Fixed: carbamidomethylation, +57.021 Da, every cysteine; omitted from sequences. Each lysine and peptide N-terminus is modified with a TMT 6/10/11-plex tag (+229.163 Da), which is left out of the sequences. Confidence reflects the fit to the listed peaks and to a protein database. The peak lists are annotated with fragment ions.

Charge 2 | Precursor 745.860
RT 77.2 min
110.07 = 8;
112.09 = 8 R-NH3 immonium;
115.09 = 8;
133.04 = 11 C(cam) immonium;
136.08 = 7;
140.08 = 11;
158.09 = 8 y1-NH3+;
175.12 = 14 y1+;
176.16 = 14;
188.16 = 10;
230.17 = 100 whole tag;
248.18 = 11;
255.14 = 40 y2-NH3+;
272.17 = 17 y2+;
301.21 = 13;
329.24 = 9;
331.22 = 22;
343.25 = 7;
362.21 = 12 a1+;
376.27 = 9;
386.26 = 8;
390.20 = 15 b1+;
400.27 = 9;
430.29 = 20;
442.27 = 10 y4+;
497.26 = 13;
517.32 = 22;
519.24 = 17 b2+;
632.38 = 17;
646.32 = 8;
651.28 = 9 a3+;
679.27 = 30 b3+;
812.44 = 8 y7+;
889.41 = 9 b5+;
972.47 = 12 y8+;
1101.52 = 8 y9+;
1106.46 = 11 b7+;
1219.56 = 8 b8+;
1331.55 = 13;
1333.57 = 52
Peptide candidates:
1) CECPLCGLPR: 99%
Modifications: only the fixed ones
Molecular formula: C58[13C]4H104N17[15N]O18S3
Calculated mass: 1489.7043 Da
Share of listed intensity explained: 54%
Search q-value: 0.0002
Measured neutral mass: 1489.705 Da
Peptide ends: one end was not made by the enzyme
Order not fixed by the main ion series: P4-L5

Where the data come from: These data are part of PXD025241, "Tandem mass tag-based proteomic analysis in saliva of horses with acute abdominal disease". The specimen is from Equus caballus. Sample details: material: saliva; mixed conditions: acute abdominal disease and healthy horses with pooled internal standard. Proteolytic enzyme: trypsin. Acquisition was done on Q Exactive Plus.